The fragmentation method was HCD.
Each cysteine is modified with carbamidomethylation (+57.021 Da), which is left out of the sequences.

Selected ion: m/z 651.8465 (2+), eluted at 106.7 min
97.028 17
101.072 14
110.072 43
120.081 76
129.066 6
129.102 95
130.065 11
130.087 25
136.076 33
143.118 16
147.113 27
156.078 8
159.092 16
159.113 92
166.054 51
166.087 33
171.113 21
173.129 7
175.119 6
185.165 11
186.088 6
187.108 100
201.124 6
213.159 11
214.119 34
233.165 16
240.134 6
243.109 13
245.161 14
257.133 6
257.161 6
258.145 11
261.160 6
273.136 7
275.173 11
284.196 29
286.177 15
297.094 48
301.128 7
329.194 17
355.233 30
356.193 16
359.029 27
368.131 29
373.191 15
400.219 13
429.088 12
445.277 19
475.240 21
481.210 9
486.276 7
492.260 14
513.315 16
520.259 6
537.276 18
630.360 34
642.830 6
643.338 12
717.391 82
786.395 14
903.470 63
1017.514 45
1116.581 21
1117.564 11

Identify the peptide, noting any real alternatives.
SVVNWSGQGLQK (0.99)

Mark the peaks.
* 101.07 = imm(Q)
* 129.10 = y1-H2O
* 130.09 = y1-NH3
* 147.11 = y1
* 159.09 = imm(W)
* 159.11 = a2
* 187.11 = b2
* 243.11 = int(GQG)
* 257.16 = y2-H2O
* 258.15 = y2-NH3
* 275.17 = y2
* 286.18 = b3
* 356.19 = int(GQGL)
* 400.22 = b4
* 445.28 = y4
* 630.36 = y6
* 643.34 = p-NH3++
* 717.39 = y7
* 903.47 = y8
* 1017.51 = y9
* 1116.58 = y10

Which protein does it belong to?
Centrosomal protein of 97 kDa (CEP97, Q8IW35), residues 16 to 27.

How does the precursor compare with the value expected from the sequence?
Since the calculated m/z is 651.8437, the error works out to +4.3 ppm.

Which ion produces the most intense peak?
The ion observed at m/z 187.108 is b2. It represents the first 2 residues (SV), charge 1+.

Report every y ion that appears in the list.
y1, y2, y4, y6, y7, y8, y9 and y10.